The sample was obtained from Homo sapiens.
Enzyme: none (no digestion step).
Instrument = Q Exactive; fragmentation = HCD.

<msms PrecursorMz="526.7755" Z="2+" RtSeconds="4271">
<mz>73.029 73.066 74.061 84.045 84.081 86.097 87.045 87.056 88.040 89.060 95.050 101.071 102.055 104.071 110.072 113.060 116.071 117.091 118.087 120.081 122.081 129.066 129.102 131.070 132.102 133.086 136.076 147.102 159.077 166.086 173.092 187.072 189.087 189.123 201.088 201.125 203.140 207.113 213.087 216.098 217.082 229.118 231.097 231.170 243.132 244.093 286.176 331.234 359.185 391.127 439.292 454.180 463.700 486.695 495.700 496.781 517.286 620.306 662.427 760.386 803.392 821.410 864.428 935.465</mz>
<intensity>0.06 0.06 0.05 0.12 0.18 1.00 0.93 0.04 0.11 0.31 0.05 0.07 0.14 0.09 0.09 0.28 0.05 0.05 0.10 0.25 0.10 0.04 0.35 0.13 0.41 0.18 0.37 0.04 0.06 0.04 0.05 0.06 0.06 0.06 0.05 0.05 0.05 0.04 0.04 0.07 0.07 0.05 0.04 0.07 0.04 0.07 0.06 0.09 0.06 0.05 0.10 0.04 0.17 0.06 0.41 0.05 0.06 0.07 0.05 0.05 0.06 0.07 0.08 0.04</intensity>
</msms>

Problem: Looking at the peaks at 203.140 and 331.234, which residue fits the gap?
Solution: The residue mass of lysine (K) is 128.095, which matches the gap of 128.094.

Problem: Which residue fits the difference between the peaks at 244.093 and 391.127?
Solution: Subtraction gives 147.034, which matches the residue mass of methionine (M) with oxidation (147.035).

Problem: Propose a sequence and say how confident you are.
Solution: NEM(ox)FAIKAL
Chance of being right: 0.99

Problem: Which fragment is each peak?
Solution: 86.10 -> imm(L/I) | 132.10 -> y1+ | 120.08 -> imm(F) | 84.08 -> imm(K-NH3) | 102.06 -> imm(E) | 84.05 -> imm(E-H2O) | 331.23 -> y3+ | 244.09 -> b2+ | 216.10 -> a2+ | 203.14 -> y2+ | 662.43 -> y6+ | 391.13 -> b3+ | 87.06 -> a1+

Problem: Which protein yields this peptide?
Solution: Serine/threonine-protein kinase N2 (PKN2, Q16513), residues 680 to 688.

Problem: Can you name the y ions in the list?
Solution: y1, y2, y3 and y6.

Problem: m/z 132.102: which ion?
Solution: It is y1+ at m/z 132.102: the last residue (L), charge 1+.

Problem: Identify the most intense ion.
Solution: m/z 86.097 is identified as imm(L/I), representing the immonium ion of leucine or isoleucine.